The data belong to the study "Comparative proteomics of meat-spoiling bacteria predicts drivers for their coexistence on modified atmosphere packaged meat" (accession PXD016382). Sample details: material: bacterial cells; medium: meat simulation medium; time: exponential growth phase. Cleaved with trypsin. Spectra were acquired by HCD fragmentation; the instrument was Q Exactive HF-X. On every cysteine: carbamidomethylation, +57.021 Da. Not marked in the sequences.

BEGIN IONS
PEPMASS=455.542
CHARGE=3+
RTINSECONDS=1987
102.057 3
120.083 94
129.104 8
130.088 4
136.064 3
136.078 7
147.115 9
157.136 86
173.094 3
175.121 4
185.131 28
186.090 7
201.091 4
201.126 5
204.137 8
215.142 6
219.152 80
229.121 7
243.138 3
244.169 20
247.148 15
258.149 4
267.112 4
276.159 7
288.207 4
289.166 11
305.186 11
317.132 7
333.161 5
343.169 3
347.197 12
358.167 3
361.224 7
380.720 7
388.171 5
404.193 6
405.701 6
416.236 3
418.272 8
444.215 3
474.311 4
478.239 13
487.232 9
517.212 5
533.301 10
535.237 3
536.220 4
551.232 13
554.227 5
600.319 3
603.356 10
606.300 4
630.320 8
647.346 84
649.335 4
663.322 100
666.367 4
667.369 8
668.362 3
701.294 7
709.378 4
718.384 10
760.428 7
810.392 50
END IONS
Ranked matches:
  EHGTEFLM(+15.99)DNR - near certain, 99%
Formula: C56H85N17O21S
Theoretical neutral mass: 1363.5827 Da
Explained intensity: 18%
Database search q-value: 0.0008
Peaks accounted for:
175.121 → y1 +R
289.166 → y2 +N
404.193 → y3 +D
551.232 → y4 +M(+15.99)
267.112 → b2 +EH
554.227 → b5 +GTE
701.294 → b6 +F
487.232 → y4-CH4SO
600.319 → y5-CH4SO
536.220 → b5-H2O
102.057 → a1
120.083 → Imm-F
Probably co-isolated: VFGQMAEK/2 at m/z 455.24, with y1 147.115, b2 247.148, y2 276.159, y3 347.197, y4 478.239, y5 606.300, y6 663.322, y7 810.392